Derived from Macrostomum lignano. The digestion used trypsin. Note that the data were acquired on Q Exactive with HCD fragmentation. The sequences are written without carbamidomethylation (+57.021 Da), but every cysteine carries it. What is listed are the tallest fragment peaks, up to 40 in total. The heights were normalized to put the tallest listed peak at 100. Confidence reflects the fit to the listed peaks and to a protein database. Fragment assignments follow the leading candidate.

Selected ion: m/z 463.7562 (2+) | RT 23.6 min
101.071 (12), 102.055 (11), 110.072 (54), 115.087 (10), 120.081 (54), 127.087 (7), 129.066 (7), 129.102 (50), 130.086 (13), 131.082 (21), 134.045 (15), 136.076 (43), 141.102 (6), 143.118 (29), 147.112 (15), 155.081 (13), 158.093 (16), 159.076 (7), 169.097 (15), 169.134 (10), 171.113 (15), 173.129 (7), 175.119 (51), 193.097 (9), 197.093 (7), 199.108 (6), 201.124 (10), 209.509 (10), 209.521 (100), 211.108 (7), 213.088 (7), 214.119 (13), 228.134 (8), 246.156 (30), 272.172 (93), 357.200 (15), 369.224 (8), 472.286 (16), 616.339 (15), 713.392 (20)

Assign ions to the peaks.
- y1 +R, 175.119
- y2 +A, 246.156
- y6, 616.339
- y7 +P, 713.392
- y7++, 357.200
- b2 +VN, 214.119
- y1-NH3, 158.093
- b2-NH3, 197.093
- E immonium, 102.055

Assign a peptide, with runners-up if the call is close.
  VNPGAELAR, confident, 98%

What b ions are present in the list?
b2.

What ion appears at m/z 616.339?
The peak at m/z 616.339 comes from y6, that is, the last 6 residues (GAELAR), charge 1+.

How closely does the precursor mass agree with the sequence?
By calculation the m/z is 463.7563, which means an error of -0.3 ppm.